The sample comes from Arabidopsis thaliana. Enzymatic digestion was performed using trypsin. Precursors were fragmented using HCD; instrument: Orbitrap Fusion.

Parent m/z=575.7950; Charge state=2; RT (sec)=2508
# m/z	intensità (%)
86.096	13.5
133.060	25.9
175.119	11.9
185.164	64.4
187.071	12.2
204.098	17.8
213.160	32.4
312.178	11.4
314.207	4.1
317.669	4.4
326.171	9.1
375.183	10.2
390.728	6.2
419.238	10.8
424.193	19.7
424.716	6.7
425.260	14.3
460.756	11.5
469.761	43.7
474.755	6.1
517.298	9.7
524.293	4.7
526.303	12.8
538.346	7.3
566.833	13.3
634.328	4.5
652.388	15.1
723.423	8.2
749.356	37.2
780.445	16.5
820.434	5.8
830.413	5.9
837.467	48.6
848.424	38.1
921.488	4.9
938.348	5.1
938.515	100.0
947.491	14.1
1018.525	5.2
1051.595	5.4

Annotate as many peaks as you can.
133.060 → y1
204.098 → y2
424.193 → b4
634.328 → b6
317.669 → b6++
749.356 → b7
375.183 → b7++
848.424 → b8
424.716 → b8++
947.491 → b9
1018.525 → b10
187.071 → y2-NH3
830.413 → b8-H2O
820.434 → a8
326.171 → int(PLD)
86.096 → imm. L/I

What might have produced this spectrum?
* HTGQPLDVVAN (confidence 0.99)

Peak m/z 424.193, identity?
What appears at m/z 424.193 is b4, namely the first 4 residues (HTGQ), charge 1+.

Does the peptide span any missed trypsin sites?
No missed sites.

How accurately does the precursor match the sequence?
The computed m/z is 575.7962; the error is therefore -2.1 ppm.

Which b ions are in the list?
b4, b6, b7, b8, b9 and b10.